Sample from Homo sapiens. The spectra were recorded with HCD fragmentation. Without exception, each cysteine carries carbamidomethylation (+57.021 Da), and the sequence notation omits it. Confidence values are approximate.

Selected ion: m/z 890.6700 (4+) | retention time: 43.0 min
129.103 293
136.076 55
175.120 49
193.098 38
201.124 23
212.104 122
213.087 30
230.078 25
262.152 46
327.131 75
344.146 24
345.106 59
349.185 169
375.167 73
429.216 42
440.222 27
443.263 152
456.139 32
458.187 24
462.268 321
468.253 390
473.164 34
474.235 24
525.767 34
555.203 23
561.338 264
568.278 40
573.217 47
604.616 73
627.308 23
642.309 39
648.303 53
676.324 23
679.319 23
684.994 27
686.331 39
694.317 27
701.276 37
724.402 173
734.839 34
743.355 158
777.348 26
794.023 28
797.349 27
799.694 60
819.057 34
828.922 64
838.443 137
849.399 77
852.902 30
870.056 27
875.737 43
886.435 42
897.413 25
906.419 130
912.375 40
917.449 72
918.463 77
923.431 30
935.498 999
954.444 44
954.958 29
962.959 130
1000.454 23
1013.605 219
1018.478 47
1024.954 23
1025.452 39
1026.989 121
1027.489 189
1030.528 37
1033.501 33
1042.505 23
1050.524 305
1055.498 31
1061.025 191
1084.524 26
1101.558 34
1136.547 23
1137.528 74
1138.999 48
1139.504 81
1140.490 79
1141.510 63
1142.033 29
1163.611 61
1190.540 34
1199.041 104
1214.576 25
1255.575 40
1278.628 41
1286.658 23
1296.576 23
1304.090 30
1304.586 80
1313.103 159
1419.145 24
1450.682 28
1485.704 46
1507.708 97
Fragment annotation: 175.120 (y1), 262.152 (y2), 462.268 (y4), 561.338 (y5), 724.402 (y6), 838.443 (y7), 935.498 (y8), 468.253 (y8^2+), 1050.524 (y9), 525.767 (y9^2+), 1163.611 (y10), 1278.628 (y11), 1450.682 (y13), 1507.708 (y14), 349.185 (b3), 648.303 (b6), 777.348 (b7), 1042.505 (b9), 686.331 (b12^2+), 1485.704 (b13), 743.355 (b13^2+), 849.399 (b15^2+), 906.419 (b16^2+), 604.616 (b16^3+), 962.959 (b17^2+), 642.309 (b17^3+), 1026.989 (b18^2+), 684.994 (b18^3+), 1055.498 (b19^2+), 1199.041 (b22^2+), 799.694 (b22^3+), 1255.575 (b23^2+), 1313.103 (b24^2+), 875.737 (b24^3+), 1000.454 (b27^3+), 918.463 (y8-NH3), 1033.501 (y9-NH3), 923.431 (y17-NH3^2+), 429.216 (b4-NH3), 734.839 (b13-NH3^2+), 897.413 (b16-H2O^2+), 954.444 (b17-NH3^2+), 1018.478 (b18-NH3^2+), 1304.090 (b24-H2O^2+), 1304.586 (b24-NH3^2+), 193.098 (a2), 201.124 (int LS), 212.104 (int NP), 213.087 (int PD), 230.078 (int DN), 327.131 (int NPD), 344.146 (int DDL), 345.106 (int GGDD), 375.167 (int PNY), 474.235 (int PNYV), 568.278 (int PDNLQ), 694.317 (int PSDEHK), 136.076 (immonium Y), 1027.489 (b18^2+ isotope)
Suggested sequence: GYKPSDEHKTDLNPDNLQGGDDLDPNYVLSSR
Match confidence: secure
Elemental formula: C151H231N43O57 | Explained intensity: 72% | Bonds covered: 21 of 31 | Source protein: Creatine kinase B-type (CKB, P12277) | Neutral mass: 3558.651 Da | Residues the ladder does not order: G1-K3, P4-D6, H8-K9, T10-L12, P14-D15, G20-D21, L29-S30